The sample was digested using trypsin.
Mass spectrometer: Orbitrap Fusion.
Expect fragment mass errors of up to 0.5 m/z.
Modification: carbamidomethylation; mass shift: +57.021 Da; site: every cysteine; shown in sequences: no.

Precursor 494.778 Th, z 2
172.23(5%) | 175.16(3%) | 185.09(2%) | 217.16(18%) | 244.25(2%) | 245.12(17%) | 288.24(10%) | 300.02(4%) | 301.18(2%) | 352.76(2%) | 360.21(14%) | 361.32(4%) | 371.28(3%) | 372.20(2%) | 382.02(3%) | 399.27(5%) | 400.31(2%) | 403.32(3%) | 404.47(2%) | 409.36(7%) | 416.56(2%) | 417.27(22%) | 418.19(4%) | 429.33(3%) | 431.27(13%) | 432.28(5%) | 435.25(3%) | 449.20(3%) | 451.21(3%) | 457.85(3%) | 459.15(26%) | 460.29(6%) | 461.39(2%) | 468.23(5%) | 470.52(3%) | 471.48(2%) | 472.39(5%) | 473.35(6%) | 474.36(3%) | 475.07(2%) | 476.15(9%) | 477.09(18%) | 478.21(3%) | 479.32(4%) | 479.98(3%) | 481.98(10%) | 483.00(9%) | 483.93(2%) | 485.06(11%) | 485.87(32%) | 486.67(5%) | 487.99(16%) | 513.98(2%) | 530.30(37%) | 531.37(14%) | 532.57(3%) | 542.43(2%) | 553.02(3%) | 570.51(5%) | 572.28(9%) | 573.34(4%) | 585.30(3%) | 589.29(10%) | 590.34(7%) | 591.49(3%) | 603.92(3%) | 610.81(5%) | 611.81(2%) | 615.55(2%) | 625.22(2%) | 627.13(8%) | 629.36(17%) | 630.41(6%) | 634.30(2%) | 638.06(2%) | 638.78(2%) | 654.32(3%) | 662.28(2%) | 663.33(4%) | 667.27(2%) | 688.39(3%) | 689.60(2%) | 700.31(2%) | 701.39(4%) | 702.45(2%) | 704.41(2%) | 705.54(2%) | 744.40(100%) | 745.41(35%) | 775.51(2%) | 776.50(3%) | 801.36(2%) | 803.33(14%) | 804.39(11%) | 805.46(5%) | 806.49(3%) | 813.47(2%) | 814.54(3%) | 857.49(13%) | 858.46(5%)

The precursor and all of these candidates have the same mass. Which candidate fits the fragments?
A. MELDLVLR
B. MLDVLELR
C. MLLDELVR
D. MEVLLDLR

B, peptide MLDVLELR. Matched b and y ions stand at 7 for A, 14 for B, 7 for C and 10 for D.

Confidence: 0.99
Peak identities: 175.16 y1 | 288.24 y2 | 417.27 y3 | 530.30 y4 | 629.36 y5 | 744.40 y6 | 857.49 y7 | 245.12 b2 | 360.21 b3 | 459.15 b4 | 572.28 b5 | 701.39 b6 | 217.16 a2 | 485.87 precursor-H2O(2+) | 361.32 b3+i | 418.19 y3+i | 460.29 b4+i | 531.37 y4+i | 573.34 b5+i | 630.41 y5+i | 702.45 b6+i | 745.41 y6+i | 858.46 y7+i